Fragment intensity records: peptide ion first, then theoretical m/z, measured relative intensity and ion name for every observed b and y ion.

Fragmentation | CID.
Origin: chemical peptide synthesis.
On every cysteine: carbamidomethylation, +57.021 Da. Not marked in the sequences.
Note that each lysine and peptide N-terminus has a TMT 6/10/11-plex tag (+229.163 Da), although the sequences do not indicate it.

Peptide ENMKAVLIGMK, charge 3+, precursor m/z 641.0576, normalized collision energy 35
359.213 4 b1
376.276 14 y1
473.256 4 b2
481.281 13 b4 2+
507.316 12 y2
516.799 41 b5 2+
564.338 56 y3
566.333 91 b6 2+
604.296 5 b3
622.875 100 b7 2+
659.438 6 y8 2+
677.422 36 y4
679.418 46 b8 2+
707.928 27 b9 2+
724.958 6 y9 2+
773.448 9 b10 2+
781.980 14 y10 2+
790.506 28 y5
889.574 8 y6
960.611 5 y7
961.554 3 b4
1032.591 1 b5
1131.660 2 b6
1244.744 2 b7
1357.828 1 b8

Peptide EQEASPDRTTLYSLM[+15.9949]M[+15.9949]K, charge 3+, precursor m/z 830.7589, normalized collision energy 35
616.314 50 b3
752.907 50 y10 2+
774.383 50 b5
986.463 100 b7

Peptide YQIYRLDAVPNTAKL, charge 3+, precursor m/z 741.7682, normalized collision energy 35
331.226 2 y4 2+
393.234 4 b1
436.774 12 y6 2+
477.274 7 b5 2+
486.308 2 y7 2+
489.360 7 y2
521.292 4 b2
521.827 4 y8 2+
533.816 3 b6 2+
560.397 7 y3
591.329 82 b7 2+
626.848 38 b8 2+
634.376 8 b3
635.882 5 y10 2+
661.445 22 y4
676.382 100 b9 2+
713.933 33 y11 2+
724.909 28 b10 2+
775.488 5 y5
781.930 8 b11 2+
795.464 3 y12 2+
797.440 5 b4
832.454 6 b12 2+
852.006 9 y13 2+
867.972 5 b13 2+
872.540 47 y6
916.036 5 y14 2+
953.541 7 b5
971.609 5 y7
1042.646 20 y8
1046.601 3 b14 2+
1181.652 6 b7
1252.689 9 b8
1270.757 1 y10
1351.757 11 b9

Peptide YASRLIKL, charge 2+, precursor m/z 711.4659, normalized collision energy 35
354.206 1 b4 2+
393.234 19 b1
410.748 2 b5 2+
436.318 5 y5 2+
464.271 14 b2
467.290 4 b6 2+
479.834 19 y6 2+
489.360 37 y2
515.353 6 y7 2+
551.303 8 b3
602.444 27 y3
645.919 100 b7 2+
715.528 15 y4
820.488 8 b5
871.629 5 y5
933.572 20 b6
958.661 9 y6
1029.698 21 y7

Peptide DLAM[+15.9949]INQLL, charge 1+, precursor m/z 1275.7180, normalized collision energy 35
458.281 11 b2
529.318 27 b3
676.354 25 b4
789.438 27 b5
903.481 21 b6
931.528 2 y8
1031.539 65 b7
1144.623 100 b8

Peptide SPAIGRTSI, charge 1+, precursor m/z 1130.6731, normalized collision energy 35
317.202 6 b1
414.255 3 b2
476.283 6 y4
485.292 47 b3
533.304 21 y5
598.376 85 b4
646.388 13 y6
655.398 28 b5
717.425 7 y7
811.499 100 b6
814.478 95 y8
912.546 29 b7
999.578 82 b8